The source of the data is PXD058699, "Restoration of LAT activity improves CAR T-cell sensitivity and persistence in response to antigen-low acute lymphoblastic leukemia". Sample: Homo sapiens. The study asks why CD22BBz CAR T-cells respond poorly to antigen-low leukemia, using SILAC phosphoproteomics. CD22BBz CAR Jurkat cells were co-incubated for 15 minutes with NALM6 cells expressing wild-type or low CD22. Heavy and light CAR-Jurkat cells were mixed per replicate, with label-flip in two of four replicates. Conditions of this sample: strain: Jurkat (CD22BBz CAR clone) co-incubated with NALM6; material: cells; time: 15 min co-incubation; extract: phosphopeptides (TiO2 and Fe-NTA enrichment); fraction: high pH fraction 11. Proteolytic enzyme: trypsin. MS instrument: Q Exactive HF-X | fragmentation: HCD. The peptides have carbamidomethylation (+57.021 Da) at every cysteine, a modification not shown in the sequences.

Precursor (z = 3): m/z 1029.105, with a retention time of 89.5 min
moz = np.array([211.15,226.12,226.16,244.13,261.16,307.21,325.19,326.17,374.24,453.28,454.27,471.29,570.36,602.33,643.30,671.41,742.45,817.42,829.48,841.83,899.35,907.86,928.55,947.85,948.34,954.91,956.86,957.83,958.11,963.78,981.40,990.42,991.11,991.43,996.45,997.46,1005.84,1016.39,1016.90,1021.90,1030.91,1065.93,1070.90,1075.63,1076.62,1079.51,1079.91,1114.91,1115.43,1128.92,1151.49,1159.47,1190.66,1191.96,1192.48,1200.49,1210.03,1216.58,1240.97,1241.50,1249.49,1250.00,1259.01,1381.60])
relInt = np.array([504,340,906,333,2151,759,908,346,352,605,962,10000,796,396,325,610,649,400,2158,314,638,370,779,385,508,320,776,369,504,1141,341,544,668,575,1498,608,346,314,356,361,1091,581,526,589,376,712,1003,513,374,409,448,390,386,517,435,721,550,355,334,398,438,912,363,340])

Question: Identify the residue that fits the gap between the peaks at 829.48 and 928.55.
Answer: Gap: 99.07 | Match: valine (V) | Residue mass: 99.07

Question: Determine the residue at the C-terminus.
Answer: Lysine, K.

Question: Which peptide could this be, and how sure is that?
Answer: KPVNYSQFDHS(+79.97)DS(+79.97)DDDFVSATVPLNK - 99%

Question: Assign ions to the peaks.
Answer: 211.15 int. PL | 226.16 b2 | 244.13 y2-NH3 | 261.16 y2 | 307.21 b3-H2O | 325.19 int. PLN | 374.24 y3 | 453.28 y4-H2O | 454.27 y4-NH3 | 471.29 y4 | 570.36 y5 | 602.33 b5 | 643.30 b11-H3PO4²⁺ | 671.41 y6 | 742.45 y7 | 817.42 b7 | 829.48 y8 | 841.83 b14-H3PO4²⁺ | 899.35 b15-H3PO4²⁺ | 928.55 y9 | 948.34 b15²⁺ | 954.91 y17-H3PO4²⁺ | 956.86 b16-H3PO4²⁺ | 996.45 p-H3PO4³⁺ | 1005.84 b16²⁺ | 1075.63 y10 | 1079.51 b9 | 1079.91 b18-H3PO4²⁺ | 1128.92 b18²⁺ | 1190.66 y11 | 1216.58 b10 | 1259.01 b22-H3PO4²⁺ | 1381.60 y24-H3PO4²⁺

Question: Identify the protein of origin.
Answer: RAD51-associated protein 1 (RAD51AP1, Q96B01), residues 9 to 34.

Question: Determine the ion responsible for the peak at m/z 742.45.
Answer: It is y7 at m/z 742.45: the last 7 residues (ATVPLNK), charge 1+.

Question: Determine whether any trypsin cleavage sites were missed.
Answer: Missed cleavages: none.